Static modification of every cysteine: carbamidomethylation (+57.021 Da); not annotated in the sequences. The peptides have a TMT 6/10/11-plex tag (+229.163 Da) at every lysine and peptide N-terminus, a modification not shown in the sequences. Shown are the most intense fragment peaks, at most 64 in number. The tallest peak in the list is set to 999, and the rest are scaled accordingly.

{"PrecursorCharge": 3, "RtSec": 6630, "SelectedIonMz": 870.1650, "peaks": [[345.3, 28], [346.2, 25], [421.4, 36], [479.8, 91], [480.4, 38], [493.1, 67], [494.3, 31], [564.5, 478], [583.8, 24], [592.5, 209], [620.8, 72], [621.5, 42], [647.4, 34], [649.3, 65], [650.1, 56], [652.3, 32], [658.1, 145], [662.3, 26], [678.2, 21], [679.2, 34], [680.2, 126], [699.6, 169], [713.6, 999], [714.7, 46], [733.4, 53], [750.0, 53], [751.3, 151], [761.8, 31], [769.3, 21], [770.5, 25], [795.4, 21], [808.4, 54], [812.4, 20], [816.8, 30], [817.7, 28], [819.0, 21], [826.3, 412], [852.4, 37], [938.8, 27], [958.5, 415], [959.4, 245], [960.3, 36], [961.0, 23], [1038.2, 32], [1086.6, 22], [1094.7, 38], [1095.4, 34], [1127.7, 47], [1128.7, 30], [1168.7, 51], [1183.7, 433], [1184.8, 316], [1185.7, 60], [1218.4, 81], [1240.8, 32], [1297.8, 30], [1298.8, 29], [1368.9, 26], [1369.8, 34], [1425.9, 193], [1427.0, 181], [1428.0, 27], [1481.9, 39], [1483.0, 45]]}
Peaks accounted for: 421.4 y3 | 662.3 y5 | 733.4 y6 | 958.5 y8 | 479.8 y8++ | 1086.6 y9 | 1183.7 y10 | 592.5 y10++ | 1368.9 y12 | 1481.9 y13 | 1127.7 b8 | 564.5 b8++ | 1240.8 b9 | 1297.8 b10 | 649.3 b10++ | 1425.9 b11 | 713.6 b11++ | 826.3 b13++ | 938.8 b15++ | 1038.2 b17++ | 1094.7 b18++ | 959.4 y8 13C | 1128.7 b8 13C | 1184.8 y10 13C | 1298.8 b10 13C | 1427.0 b11 13C
Call: RPTTLTLDLGQPQPQAQIFVR
Confidence: confident, 99%
Other contenders: none
PTMs: only the fixed ones | Molecular formula: C114[13C]4H195N32[15N]O33 | Monoisotopic mass: 2607.4700 Da | Bond coverage: 10 of 20 | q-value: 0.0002 | Protein: Uncharacterized protein (PAPYR_5221, A0ABQ8UI81) | Location: 194-214 | Protein's organism: Paratrimastix pyriformis | Precursor neutral mass: 2607.473 Da

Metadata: Sampled organism(s): Paratrimastix pyriformis. Conditions of this sample: material: cells; tmt channels: differential centrifugation subcellular fractions (LOPIT). Proteolysis was carried out with trypsin. MS2 spectra: CID, acquired on Orbitrap Fusion. Fragment masses are of low resolution, good to about 0.5 m/z.